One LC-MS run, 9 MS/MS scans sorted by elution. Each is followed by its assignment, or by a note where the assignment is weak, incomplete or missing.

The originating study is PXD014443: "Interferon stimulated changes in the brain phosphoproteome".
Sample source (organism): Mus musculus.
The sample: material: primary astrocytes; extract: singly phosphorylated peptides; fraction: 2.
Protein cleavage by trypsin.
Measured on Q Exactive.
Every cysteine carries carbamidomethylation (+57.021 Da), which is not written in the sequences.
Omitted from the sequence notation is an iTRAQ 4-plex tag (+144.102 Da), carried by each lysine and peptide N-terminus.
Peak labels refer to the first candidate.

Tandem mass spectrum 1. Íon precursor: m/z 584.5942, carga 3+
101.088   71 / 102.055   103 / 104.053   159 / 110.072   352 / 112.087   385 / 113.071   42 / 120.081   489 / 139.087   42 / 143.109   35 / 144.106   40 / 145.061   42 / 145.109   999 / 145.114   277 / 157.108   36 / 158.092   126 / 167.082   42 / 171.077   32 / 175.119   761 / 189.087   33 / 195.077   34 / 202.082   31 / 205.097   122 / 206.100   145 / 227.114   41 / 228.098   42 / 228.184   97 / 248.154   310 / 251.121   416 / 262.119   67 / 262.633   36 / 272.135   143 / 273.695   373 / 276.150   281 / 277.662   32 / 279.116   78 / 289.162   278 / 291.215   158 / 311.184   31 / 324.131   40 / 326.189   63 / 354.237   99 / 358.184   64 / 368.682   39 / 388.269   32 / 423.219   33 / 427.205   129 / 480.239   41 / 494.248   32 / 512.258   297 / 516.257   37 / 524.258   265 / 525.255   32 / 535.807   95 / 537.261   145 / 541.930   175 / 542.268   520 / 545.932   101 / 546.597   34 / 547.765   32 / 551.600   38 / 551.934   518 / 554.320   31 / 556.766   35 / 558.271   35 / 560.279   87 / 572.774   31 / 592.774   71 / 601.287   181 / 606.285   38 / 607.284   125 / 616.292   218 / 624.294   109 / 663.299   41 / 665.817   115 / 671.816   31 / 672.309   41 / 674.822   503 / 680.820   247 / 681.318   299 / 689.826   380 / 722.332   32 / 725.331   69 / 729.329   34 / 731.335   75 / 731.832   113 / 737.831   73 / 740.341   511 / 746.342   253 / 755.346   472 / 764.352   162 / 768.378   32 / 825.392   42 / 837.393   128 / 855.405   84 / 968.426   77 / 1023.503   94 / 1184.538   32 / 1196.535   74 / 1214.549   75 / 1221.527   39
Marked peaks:
175.119	y1+
289.162	y2+
276.150	b1+
423.219	b2+
480.239	b3+
537.261	b4+
624.294	b5+
681.318	b6+
556.766	b10++
157.108	y1-H2O+
158.092	y1-NH3+
272.135	y2-NH3+
358.184	y3-H3PO4+
542.268	y5-H3PO4+
616.292	y13-H3PO4++
689.826	y14-H3PO4++
606.285	b5-H2O+
663.299	b6-H2O+
764.352	b7-H2O+
547.765	b10-H2O++
740.341	b14-H3PO4++
248.154	a1+
551.934	precursor-H3PO4+++
202.082	GGS internal
262.119	FGG internal
104.053	imm(M)
112.087	imm(R-NH3)
120.081	imm(F)
145.109	whole tag
Ranking:
1. MFGGSGTSSRPSS(ph)NR (70%)
2. MFGGSGTSSRPS(ph)SNR (10%)
3. MFGGSGTSS(ph)RPSSNR (10%)
Same sequence; the site is what is uncertain.
Taxon: Mus musculus

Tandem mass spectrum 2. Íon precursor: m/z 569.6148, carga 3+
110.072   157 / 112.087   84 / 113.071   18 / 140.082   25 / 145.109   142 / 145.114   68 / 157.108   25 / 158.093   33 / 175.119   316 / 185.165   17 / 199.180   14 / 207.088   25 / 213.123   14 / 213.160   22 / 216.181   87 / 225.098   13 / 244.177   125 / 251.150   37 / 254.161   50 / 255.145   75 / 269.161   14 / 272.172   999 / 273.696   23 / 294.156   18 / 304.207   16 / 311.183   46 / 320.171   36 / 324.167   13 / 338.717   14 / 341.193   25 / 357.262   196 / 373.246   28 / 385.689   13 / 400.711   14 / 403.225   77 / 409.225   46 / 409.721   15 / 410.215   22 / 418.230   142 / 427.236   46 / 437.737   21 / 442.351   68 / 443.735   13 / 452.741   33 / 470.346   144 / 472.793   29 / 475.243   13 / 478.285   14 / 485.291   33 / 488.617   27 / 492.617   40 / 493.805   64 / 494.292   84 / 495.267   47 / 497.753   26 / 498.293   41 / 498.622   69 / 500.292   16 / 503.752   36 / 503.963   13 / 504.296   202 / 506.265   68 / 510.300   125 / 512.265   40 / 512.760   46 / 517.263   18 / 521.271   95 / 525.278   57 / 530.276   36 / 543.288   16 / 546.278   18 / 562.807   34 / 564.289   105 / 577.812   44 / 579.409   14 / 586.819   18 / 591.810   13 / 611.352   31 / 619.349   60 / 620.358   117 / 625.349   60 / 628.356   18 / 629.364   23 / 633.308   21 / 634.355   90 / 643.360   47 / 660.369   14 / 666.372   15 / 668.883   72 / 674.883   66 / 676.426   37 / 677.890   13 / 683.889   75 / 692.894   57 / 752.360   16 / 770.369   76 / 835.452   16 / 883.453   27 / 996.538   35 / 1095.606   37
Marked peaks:
175.119	y1+
272.172	y2+
244.177	b1+
357.262	b2+
470.346	b3+
304.207	b4++
157.108	y1-H2O+
158.093	y1-NH3+
254.161	y2-H2O+
255.145	y2-NH3+
341.193	y3-H3PO4+
525.278	y5-H3PO4+
835.452	y8-H3PO4+
418.230	y8-H3PO4++
676.426	b5-H3PO4+
338.717	b5-H3PO4++
493.805	b8-H3PO4++
216.181	a1+
442.351	a3+
251.150	LH internal
311.183	PGR internal
495.267	PGRPS internal
110.072	imm(H)
112.087	imm(R-NH3)
145.109	whole tag
Ranking:
1. VLLHS(ph)PGRPSS(ph)PR (98%)
Formula: C65[13C]3H117N22[15N]O24P2; Error: +2.2 ppm; Matched intensity: 50%; Taxon: Mus musculus

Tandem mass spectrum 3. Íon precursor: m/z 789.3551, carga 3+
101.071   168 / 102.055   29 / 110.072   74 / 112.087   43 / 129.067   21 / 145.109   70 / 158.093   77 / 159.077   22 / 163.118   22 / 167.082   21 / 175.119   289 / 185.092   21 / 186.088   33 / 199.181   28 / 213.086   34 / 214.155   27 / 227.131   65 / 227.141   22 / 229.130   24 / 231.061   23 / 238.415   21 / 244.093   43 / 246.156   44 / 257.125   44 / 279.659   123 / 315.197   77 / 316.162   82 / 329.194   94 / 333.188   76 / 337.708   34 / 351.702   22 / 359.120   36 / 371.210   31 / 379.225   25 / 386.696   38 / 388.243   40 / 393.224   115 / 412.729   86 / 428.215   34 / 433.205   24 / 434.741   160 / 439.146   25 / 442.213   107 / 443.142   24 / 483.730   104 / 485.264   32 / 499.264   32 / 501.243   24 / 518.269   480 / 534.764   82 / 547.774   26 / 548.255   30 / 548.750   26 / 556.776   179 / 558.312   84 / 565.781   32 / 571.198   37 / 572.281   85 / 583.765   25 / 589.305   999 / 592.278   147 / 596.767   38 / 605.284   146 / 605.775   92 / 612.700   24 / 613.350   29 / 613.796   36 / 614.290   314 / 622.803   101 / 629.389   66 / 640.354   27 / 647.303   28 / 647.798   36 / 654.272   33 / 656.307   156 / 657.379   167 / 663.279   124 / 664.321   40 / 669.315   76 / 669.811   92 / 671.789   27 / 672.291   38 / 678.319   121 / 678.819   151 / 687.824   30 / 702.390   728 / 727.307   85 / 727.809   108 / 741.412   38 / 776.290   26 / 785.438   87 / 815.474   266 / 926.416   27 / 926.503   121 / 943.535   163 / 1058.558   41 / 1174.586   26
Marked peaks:
175.119	y1+
246.156	y2+
333.188	y3+
518.269	y5+
589.305	y6+
702.390	y7+
351.702	y7++
815.474	y8+
943.535	y9+
1058.558	y10+
388.243	b2+
442.213	b6++
776.290	b11++
158.093	y1-NH3+
229.130	y2-NH3+
316.162	y3-NH3+
501.243	y5-NH3+
572.281	y6-NH3+
926.503	y9-NH3+
558.312	b4-H3PO4+
279.659	b4-H3PO4++
657.379	b5-H3PO4+
329.194	b5-H3PO4++
785.438	b6-H3PO4+
393.224	b6-H3PO4++
433.205	b6-H2O++
483.730	b7-H3PO4++
548.255	b8-H3PO4++
663.279	b10-H3PO4++
727.307	b11-H3PO4++
129.067	AG internal
159.077	SA internal
186.088	GQ internal
231.061	DD internal
244.093	DQ internal
257.125	AGQ internal
359.120	DDQ internal
101.071	imm(Q)
102.055	imm(E)
112.087	imm(R-NH3)
145.109	whole tag
727.809	b11-H3PO4++ 13C
Ranking:
1. SRTS(ph)VQT(ph)EDDQLIAGQSAR (75%)
2. SRT(ph)SVQT(ph)EDDQLIAGQSAR (20%)
Same sequence; the site is what is uncertain.

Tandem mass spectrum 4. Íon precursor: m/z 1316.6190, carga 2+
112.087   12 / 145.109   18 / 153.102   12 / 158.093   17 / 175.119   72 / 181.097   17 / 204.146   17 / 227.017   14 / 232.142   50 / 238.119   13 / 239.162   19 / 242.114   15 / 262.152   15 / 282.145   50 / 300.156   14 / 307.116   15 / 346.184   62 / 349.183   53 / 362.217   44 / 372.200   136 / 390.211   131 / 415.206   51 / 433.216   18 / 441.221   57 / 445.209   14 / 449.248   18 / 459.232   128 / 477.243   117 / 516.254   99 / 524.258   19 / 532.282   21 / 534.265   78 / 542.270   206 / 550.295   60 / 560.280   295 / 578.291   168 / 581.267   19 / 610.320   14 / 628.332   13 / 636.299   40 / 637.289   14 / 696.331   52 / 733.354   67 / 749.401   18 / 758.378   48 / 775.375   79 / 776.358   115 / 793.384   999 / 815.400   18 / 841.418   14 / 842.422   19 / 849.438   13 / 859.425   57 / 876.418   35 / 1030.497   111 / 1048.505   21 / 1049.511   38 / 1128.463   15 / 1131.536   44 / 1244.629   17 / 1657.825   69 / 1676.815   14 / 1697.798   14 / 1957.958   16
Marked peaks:
175.119	y1+
262.152	y2+
349.183	y3+
696.331	y6+
793.384	y7+
1128.463	y10+
232.142	b1+
390.211	b3+
477.243	b4+
578.291	b5+
158.093	y1-NH3+
581.267	y5-H2O+
775.375	y7-H2O+
776.358	y7-NH3+
876.418	y8-H3PO4+
1030.497	y10-H3PO4+
1131.536	y11-H3PO4+
1244.629	y12-H3PO4+
1657.825	y17-H3PO4+
372.200	b3-H2O+
459.232	b4-H2O+
560.280	b5-H2O+
758.378	b7-H2O+
859.425	b8-H2O+
204.146	a1+
362.217	a3+
449.248	a4+
550.295	a5+
242.114	PGS internal
282.145	PPS internal
300.156	TPT internal
445.209	PPSY internal
112.087	imm(R-NH3)
145.109	whole tag
Ranking:
1. SGTSTPTTPGSTAITPGT(ph)PPSYSSR (90%)
2. SGTSTPTTPGSTAIT(ph)PGTPPSYSSR (10%)
Same sequence; the site is what is uncertain.
Formula: C105[13C]3H175N29[15N]O44P; Error: +1.8 ppm; Matched intensity: 75%; Taxon: Mus musculus

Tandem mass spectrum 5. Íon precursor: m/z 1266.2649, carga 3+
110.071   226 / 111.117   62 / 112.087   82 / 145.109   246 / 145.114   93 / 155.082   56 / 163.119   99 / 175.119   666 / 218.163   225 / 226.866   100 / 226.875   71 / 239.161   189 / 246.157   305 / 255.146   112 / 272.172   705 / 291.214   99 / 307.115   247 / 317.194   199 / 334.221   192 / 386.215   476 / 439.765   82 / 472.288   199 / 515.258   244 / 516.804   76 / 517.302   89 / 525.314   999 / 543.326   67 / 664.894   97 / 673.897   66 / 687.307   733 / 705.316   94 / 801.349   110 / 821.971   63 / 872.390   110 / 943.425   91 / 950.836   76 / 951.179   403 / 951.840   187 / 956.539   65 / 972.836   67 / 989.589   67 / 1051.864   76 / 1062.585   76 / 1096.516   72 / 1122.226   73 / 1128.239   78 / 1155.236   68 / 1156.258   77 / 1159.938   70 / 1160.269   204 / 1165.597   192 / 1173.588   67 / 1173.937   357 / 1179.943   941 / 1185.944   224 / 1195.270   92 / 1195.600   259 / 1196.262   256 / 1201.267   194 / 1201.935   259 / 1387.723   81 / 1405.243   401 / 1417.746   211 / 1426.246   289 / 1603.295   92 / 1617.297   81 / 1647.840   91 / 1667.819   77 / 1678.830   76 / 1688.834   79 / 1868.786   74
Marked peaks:
175.119	y1+
472.288	y4+
543.326	y5+
525.314	y10++
673.897	y13++
246.157	b1+
317.194	b2+
439.765	y8-NH3++
516.804	y10-NH3++
664.894	y13-H2O++
821.971	y17-H3PO4++
386.215	b3-H3PO4+
515.258	b4-H3PO4+
687.307	b6-H3PO4+
801.349	b8-H3PO4+
872.390	b9-H3PO4+
943.425	b10-H3PO4+
218.163	a1+
112.087	imm(R-NH3)
145.109	whole tag
517.302	y10-NH3++ 13C
Ranking:
1. TAS(ph)EGDGGAAGGAGTAGGRPM(ox)SVAGS(ph)PLSPGPVRAPLSR (50%)
2. TAS(ph)EGDGGAAGGAGTAGGRPM(ox)SVAGSPLS(ph)PGPVRAPLSR (35%)
Same sequence; the site is what is uncertain.
Taxon: Mus musculus

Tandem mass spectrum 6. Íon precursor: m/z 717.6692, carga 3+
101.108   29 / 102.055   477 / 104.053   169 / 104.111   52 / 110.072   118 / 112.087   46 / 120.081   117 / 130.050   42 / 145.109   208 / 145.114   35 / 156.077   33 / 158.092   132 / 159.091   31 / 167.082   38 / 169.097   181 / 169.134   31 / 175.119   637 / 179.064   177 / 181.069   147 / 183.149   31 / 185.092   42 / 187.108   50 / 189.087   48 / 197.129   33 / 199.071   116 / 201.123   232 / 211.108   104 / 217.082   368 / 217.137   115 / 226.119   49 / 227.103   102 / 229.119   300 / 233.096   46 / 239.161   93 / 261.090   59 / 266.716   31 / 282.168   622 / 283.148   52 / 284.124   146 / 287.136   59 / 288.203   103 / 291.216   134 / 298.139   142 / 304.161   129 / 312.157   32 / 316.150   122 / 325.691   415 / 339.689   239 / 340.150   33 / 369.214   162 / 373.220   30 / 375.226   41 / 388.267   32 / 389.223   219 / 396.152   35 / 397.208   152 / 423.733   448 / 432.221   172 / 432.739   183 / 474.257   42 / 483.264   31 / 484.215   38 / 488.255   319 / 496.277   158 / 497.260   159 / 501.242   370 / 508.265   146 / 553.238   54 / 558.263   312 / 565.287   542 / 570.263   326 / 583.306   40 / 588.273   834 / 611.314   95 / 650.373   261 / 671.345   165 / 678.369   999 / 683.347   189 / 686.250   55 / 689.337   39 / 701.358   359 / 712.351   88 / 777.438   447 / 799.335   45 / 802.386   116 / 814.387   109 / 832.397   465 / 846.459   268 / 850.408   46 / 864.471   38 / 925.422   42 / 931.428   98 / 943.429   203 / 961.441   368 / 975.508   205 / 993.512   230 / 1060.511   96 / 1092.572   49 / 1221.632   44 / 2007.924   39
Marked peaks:
175.119	y1+
304.161	y2+
432.221	y3+
686.250	y5+
799.335	y6+
282.168	b1+
508.265	b3+
565.287	b4+
283.148	b4++
678.369	b5+
339.689	b5++
777.438	b6+
389.223	b6++
864.471	b7+
432.739	b7++
993.512	b8+
497.260	b8++
1092.572	b9+
1221.632	b10+
611.314	b10++
158.092	y1-NH3+
287.136	y2-NH3+
501.242	y4-H3PO4+
588.273	y5-H3PO4+
701.358	y6-H3PO4+
832.397	y7-H3PO4+
961.441	y8-H3PO4+
1060.511	y9-H3PO4+
846.459	b7-H2O+
423.733	b7-H2O++
975.508	b8-H2O+
488.255	b8-H2O++
650.373	a5+
169.097	VS-H2O internal
187.108	VS internal
189.087	SE-CO internal
199.071	SE-H2O internal
201.123	LS internal
211.108	EV-H2O internal
217.082	SE internal
227.103	PE internal
229.119	EV internal
233.096	EM-CO internal
261.090	EM internal
284.124	PEG internal
298.139	VSE-H2O internal
316.150	VSE internal
397.208	PEGI internal
496.277	PEGIV internal
583.306	PEGIVS internal
102.055	imm(E)
104.053	imm(M)
110.072	imm(H)
112.087	imm(R-NH3)
145.109	whole tag
Ranking:
1. HPEGIVSEVEMLSS(ph)QER (95%)
Formula: C84[13C]3H144N24[15N]O34PS; Error: +1.0 ppm; Matched intensity: 76%; Taxon: Mus musculus

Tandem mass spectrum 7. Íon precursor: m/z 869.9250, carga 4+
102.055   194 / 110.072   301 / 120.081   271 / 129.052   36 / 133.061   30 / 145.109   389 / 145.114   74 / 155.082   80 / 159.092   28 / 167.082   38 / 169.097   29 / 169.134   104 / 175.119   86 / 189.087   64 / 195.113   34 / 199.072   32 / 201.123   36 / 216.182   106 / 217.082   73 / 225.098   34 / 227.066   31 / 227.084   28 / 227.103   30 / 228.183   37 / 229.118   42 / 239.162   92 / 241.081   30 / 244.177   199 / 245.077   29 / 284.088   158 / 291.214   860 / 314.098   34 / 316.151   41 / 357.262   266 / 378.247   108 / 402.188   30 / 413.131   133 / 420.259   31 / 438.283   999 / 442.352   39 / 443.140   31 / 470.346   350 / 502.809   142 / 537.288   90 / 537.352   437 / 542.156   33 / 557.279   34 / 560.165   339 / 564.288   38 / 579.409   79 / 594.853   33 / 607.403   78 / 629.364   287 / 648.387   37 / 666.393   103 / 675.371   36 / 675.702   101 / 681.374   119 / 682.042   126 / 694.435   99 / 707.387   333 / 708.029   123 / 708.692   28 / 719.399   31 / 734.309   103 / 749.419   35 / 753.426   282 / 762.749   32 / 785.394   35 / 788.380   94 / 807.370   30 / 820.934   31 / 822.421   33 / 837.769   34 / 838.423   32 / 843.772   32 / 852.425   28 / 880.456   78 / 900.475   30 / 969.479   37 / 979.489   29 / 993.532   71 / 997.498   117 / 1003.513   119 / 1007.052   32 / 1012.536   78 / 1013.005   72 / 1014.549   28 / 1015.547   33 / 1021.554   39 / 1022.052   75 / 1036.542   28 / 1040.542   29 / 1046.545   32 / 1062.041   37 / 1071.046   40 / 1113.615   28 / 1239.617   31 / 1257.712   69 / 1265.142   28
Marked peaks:
291.214	y1+
438.283	y2+
537.352	y3+
666.393	y4+
753.426	y5+
997.498	y7+
1239.617	y9+
244.177	b1+
357.262	b2+
470.346	b3+
607.403	b4+
694.435	b5+
502.809	b8++
594.853	b10++
648.387	y4-H2O+
979.489	y7-H2O+
1257.712	b11-H3PO4+
629.364	b11-H3PO4++
216.182	a1+
442.352	a3+
579.409	a4+
155.082	PG internal
189.087	SE-CO internal
199.072	SE-H2O internal
201.123	SL internal
217.082	SE internal
225.098	HS internal
227.066	ED-H2O internal
229.118	LD internal
245.077	ED internal
316.151	SLD internal
102.055	imm(E)
110.072	imm(H)
120.081	imm(F)
145.109	whole tag
Ranking:
1. VLLHSPGRPSS(ph)PRFS(ph)SLDLEEDSEVFK (50%)
2. VLLHSPGRPSS(ph)PRFSS(ph)LDLEEDSEVFK (45%)
Same sequence; the site is what is uncertain.
Taxon: Mus musculus

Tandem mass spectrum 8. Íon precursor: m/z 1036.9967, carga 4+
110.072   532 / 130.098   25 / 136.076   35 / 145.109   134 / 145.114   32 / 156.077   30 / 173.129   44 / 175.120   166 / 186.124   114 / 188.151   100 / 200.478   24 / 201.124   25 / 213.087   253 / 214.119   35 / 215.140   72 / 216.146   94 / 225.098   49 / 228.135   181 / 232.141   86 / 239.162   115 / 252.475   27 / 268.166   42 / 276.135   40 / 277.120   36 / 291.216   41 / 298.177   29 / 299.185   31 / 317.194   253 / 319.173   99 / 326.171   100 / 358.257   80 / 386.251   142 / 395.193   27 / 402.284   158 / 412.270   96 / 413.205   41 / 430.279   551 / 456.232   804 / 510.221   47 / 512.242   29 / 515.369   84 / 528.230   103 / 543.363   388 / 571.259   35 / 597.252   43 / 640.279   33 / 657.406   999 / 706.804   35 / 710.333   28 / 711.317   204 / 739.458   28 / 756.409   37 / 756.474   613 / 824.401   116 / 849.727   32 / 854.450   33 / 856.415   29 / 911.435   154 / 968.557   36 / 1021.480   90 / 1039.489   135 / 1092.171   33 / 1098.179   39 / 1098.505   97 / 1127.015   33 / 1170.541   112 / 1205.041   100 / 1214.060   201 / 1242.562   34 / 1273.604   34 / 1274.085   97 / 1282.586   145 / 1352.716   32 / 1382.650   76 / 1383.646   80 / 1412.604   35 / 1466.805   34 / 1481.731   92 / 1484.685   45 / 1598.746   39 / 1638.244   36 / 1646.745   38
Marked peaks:
175.120	y1+
232.141	y2+
319.173	y3+
456.232	y4+
571.259	y5+
216.146	b1+
317.194	b2+
430.279	b3+
543.363	b4+
657.406	b5+
756.474	b6+
968.557	b8+
854.450	b15++
640.279	y6-H3PO4+
711.317	y7-H3PO4+
824.401	y8-H3PO4+
911.435	y9-H3PO4+
1039.489	y10-H3PO4+
1481.731	y14-H3PO4+
1170.541	y22-H3PO4++
1214.060	y23-H3PO4++
1282.586	y24-H3PO4++
1382.650	y26-H3PO4++
299.185	b2-H2O+
412.270	b3-H2O+
1352.716	b12-H2O+
188.151	a1+
402.284	a3+
515.369	a4+
173.129	LS-CO internal
186.124	NV-CO internal
201.124	LS internal
213.087	PD internal
214.119	NV internal
215.140	TL internal
225.098	HS internal
228.135	LN internal
326.171	PDL internal
413.205	PDLS internal
528.230	PDLSD internal
110.072	imm(H)
145.109	whole tag
Ranking:
1. ATLLNVPDLSDSIHSANASERDDISEIQSLAS(ph)DHSGR (99%)
Formula: C165[13C]3H275N51[15N]O68P; Error: +2.6 ppm; Matched intensity: 80%; Taxon: Mus musculus

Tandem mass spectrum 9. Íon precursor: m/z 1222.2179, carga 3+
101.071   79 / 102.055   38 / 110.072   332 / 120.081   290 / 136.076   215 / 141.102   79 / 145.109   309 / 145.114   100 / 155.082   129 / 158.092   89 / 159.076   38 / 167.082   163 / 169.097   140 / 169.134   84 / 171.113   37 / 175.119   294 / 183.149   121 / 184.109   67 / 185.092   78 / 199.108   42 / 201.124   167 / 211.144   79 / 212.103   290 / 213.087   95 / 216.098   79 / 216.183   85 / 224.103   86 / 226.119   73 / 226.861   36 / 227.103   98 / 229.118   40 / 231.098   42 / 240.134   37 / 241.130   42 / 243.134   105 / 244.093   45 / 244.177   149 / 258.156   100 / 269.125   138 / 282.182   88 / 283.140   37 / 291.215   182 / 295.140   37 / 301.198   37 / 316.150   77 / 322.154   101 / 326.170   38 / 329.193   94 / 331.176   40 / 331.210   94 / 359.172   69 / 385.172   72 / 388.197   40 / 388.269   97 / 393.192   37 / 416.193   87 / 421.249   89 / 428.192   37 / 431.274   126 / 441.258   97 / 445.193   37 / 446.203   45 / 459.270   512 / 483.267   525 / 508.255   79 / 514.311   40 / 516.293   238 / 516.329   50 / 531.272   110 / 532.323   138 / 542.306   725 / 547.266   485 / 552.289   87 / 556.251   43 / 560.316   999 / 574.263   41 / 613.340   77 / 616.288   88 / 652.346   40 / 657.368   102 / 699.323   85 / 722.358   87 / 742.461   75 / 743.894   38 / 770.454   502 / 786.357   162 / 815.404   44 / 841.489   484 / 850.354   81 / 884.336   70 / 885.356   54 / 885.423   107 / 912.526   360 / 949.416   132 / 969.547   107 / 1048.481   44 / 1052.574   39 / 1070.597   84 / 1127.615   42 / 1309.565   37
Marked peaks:
175.119	y1+
322.154	y2+
393.192	y3+
547.266	y5+
244.177	b1+
331.210	b2+
459.270	b3+
560.316	b4+
657.368	b5+
770.454	b6+
841.489	b7+
912.526	b8+
969.547	b9+
1070.597	b10+
1127.615	b11+
158.092	y1-NH3+
258.156	y2-CH4SO+
329.193	y3-CH4SO+
483.267	y5-CH4SO+
616.288	y6-H3PO4+
850.354	y8-H3PO4+
884.336	y8-CH4SO+
441.258	b3-H2O+
542.306	b4-H2O+
216.183	a1+
431.274	a3+
532.323	a4+
742.461	a6+
155.082	GP internal
159.076	GT internal
171.113	TP-CO internal
183.149	PI-CO internal
184.109	PN-CO internal
199.108	TP internal
201.124	SL internal
211.144	PI internal
212.103	PN internal
216.098	SQ internal
226.119	PGA internal
229.118	DL internal
243.134	LE internal
269.125	GPN internal
282.182	PIA internal
316.150	LSD internal
359.172	PNF internal
416.193	GPNF internal
445.193	SDLE internal
446.203	PNFS internal
101.071	imm(Q)
102.055	imm(E)
120.081	imm(F)
136.076	imm(Y)
145.109	whole tag
Ranking:
1. VSQTPIAAGTGPNFSLSDLESSSYYSM(ox)S(ph)PGAM(ox)R (95%)
Formula: C150[13C]3H239N39[15N]O58PS2; Error: +2.4 ppm; Matched intensity: 71%; Taxon: Mus musculus